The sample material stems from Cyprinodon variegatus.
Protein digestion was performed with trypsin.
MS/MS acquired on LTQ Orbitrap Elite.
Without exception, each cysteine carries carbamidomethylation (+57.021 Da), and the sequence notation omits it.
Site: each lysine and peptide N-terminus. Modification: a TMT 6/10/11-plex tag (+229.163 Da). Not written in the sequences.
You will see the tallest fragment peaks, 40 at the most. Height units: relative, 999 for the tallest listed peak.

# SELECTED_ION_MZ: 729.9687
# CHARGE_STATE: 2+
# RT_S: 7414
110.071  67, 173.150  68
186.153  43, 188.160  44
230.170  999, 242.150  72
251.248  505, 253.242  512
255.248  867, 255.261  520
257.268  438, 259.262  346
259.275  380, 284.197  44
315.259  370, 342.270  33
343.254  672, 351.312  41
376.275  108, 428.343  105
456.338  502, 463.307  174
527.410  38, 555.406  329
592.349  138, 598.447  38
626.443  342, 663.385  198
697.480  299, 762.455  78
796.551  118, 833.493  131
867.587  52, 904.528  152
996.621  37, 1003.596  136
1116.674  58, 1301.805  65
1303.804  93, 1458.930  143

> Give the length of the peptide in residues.
Peptide length = 10 residues.

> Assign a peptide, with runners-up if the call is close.
LIVAAVAESK, 99%

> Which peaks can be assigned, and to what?
376.275 y1
463.307 y2
592.349 y3
663.385 y4
762.455 y5
833.493 y6
904.528 y7
1003.596 y8
1116.674 y9
343.254 b1
456.338 b2
555.406 b3
626.443 b4
697.480 b5
796.551 b6
867.587 b7
996.621 b8
315.259 a1
428.343 a2
527.410 a3
598.447 a4
1458.930 precursor
242.150 int VAA
284.197 int IVA
230.170 cleaved tag